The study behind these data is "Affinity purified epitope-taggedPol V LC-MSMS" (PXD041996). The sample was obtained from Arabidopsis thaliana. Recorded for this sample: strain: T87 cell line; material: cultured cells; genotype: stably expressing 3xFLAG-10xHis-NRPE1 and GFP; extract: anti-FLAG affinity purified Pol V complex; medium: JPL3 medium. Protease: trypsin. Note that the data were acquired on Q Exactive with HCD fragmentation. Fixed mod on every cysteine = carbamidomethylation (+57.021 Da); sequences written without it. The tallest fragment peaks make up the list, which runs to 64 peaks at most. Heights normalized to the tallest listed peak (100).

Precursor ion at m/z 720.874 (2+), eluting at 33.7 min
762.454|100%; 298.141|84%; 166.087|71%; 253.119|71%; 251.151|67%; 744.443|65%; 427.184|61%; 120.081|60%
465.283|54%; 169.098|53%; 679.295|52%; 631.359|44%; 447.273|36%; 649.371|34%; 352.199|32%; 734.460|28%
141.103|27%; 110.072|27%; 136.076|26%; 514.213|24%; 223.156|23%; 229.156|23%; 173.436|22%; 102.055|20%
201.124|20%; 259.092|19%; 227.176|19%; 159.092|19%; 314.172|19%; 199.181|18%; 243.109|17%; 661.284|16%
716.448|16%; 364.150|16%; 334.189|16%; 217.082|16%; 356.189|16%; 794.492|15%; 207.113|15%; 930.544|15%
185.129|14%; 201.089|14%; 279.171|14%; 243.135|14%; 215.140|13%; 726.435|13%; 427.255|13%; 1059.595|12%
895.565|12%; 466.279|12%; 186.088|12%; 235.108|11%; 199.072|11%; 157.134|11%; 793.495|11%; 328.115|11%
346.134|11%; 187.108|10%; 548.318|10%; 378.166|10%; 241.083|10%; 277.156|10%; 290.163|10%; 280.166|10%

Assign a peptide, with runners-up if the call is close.
#1 HLTLPSLPAEESF 99%

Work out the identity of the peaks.
imm E at 102.055; imm H at 110.072; imm F at 120.081; internal PA-CO at 141.103; y1 at 166.087; internal PA at 169.098; internal ES-H2O at 199.072; internal AE at 201.089; internal SL at 201.124; internal LT at 215.140; internal ES at 217.082; a2 at 223.156; y2-H2O at 235.108; internal EE-H2O at 241.083; b2 at 251.151; y2 at 253.119; internal EE at 259.092; internal PAE at 298.141; b3-H2O at 334.189; b3 at 352.199; y3-H2O at 364.150; internal PAEE at 427.184; b4-H2O at 447.273; b4 at 465.283; internal PAEES at 514.213; b6-H2O at 631.359; b6 at 649.371; y6-H2O at 661.284; y6 at 679.295; a7 at 734.460; b7-H2O at 744.443; b7 at 762.454; b9 at 930.544; b10 at 1059.595

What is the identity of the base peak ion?
The peak at m/z 762.454 belongs to b7, i.e. the first 7 residues (HLTLPSL), charge 1+.

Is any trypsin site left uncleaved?
None were missed.